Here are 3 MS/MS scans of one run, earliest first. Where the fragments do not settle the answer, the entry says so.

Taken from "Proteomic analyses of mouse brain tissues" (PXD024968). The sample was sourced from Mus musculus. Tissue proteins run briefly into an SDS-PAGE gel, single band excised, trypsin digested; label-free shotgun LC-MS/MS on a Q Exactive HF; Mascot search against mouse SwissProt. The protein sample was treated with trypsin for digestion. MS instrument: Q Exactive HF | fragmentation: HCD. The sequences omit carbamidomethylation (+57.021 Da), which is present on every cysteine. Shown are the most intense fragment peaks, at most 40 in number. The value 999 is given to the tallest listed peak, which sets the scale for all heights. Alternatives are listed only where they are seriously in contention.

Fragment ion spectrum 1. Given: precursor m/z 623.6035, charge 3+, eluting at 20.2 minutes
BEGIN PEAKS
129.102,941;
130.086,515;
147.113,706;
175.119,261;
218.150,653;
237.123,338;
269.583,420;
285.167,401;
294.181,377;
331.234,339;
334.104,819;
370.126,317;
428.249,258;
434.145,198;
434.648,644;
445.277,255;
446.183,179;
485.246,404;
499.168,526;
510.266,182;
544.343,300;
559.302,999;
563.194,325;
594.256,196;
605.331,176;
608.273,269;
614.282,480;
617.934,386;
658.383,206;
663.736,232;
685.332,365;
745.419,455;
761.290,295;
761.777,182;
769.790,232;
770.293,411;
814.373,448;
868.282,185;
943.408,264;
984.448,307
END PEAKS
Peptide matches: no reliable match
Observed mass: 1867.789 Da

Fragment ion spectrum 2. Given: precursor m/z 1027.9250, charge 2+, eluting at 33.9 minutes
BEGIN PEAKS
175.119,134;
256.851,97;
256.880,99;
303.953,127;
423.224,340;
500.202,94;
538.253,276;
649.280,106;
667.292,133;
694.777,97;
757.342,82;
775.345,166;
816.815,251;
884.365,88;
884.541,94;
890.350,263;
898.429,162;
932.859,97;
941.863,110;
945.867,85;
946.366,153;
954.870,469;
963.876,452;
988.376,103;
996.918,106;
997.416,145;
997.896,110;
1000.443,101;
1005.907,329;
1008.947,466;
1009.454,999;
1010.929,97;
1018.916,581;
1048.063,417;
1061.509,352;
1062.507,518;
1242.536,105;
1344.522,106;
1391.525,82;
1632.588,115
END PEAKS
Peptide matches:
1. SAETEKEMANMKEDFEK with a calcium ion in place of two protons (+37.947 Da) (unlocalised): uncertain, 40%
2. something else: uncertain, 60%
Observed mass: 2053.835 Da
Peak assignments: 423.224 = y3, 538.253 = y4, 649.280 = y5-H2O, 667.292 = y5, 694.777 = b12²⁺, 816.815 = b14²⁺, 884.365 = y14²⁺, 890.350 = b15²⁺, 945.867 = b16-H2O²⁺, 946.366 = b16-NH3²⁺, 954.870 = b16²⁺, 1018.916 = precursor-H2O²⁺, 1242.536 = y10

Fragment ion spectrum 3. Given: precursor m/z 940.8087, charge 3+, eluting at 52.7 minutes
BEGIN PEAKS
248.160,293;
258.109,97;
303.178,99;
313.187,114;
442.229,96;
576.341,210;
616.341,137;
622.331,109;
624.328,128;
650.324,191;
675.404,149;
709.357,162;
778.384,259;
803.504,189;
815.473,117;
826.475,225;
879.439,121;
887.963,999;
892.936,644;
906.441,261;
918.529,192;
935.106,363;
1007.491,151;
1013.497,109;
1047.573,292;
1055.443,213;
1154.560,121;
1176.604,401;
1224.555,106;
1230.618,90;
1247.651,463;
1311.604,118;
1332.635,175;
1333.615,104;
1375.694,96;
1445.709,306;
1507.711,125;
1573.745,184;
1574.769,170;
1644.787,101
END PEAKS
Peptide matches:
1. ALQEAHQQTLD[-18.0106]DLQAEEDKVNTLTK: uncertain, 45%
2. ALQEAHQQTLDD[-18.0106]LQAEEDKVNTLTK: uncertain, 45%
Observed mass: 2819.404 Da
Peak assignments, assuming the first: 248.160 = y2, 258.109 = int QE, 313.187 = b3, 442.229 = b4, 576.341 = y5, 622.331 = a6, 624.328 = y11²⁺, 650.324 = b6, 675.404 = y6, 778.384 = b7, 803.504 = y7, 906.441 = b8, 918.529 = y8, 1007.491 = b9, 1013.497 = y18-NH3²⁺, 1047.573 = y9, 1154.560 = y20²⁺, 1176.604 = y10, 1230.618 = y11-NH3, 1247.651 = y11, 1332.635 = b12, 1375.694 = y12, 1445.709 = b13, 1573.745 = b14, 1644.787 = b15